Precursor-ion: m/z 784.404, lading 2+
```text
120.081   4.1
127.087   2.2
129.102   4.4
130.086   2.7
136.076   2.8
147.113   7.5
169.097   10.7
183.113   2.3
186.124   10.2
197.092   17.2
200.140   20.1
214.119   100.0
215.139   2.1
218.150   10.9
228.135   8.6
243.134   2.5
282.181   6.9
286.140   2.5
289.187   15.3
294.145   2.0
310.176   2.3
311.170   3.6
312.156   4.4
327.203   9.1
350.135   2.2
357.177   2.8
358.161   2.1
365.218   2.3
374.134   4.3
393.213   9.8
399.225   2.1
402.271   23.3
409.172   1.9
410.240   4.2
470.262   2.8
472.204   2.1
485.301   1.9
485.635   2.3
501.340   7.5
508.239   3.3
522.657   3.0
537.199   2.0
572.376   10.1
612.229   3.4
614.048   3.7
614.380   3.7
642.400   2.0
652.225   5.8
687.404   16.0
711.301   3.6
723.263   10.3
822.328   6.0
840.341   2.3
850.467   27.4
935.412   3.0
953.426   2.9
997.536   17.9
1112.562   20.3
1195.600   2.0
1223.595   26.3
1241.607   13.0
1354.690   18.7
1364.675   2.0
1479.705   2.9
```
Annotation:
| m/z | ion |
|---|---|
| 214.119 | b(2) |
| 850.467 | y(8) |
| 1223.595 | y(11)-H2O |
| 402.271 | y(4) |
| 1112.562 | y(10) |
| 200.140 | y(2)-H2O |
| 1354.690 | y(12) |
| 997.536 | y(9) |
| 197.092 | b(2)-NH3 |
| 687.404 | y(7) |
| 289.187 | y(3) |
| 1241.607 | y(11) |
| 218.150 | y(2) |
| 186.124 | a(2) |
| 572.376 | y(6) |
| 327.203 | b(3) |
| 228.135 | internal NL |
| 501.340 | y(5) |
| 147.113 | y(1) |
| 129.102 | y(1)-H2O |
| 120.081 | imm F |
| 357.177 | internal NLT[Formyl] |
| 136.076 | imm Y |
| 130.086 | y(1)-NH3 |
| 286.140 | internal DAV |
| 243.134 | internal LT[Formyl] |
| 310.176 | b(3)-NH3 |
| 350.135 | internal YDA |
| 215.139 | internal LT[Formyl]-CO |
| 358.161 | internal LT[Formyl]D |
| 399.225 | internal DAVL |
| 472.204 | internal NLT[Formyl]D |
Shortlist:
- VNLT[Formyl]DFYDAVLAAK (confidence 90%)
Modified residues: formylation on T4
Share of listed intensity explained: 77%
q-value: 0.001
Source protein: Sll0359 protein (sll0359, P74426)

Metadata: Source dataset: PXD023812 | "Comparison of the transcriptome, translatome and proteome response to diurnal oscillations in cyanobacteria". Species of origin: Synechocystis sp. PCC 6803 substr. GT-I. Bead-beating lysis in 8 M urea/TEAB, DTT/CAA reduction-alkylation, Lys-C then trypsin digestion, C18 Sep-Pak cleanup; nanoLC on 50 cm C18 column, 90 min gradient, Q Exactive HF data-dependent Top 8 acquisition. The protease here was trypsin. Fragmentation was carried out by HCD, with Q Exactive HF as the instrument.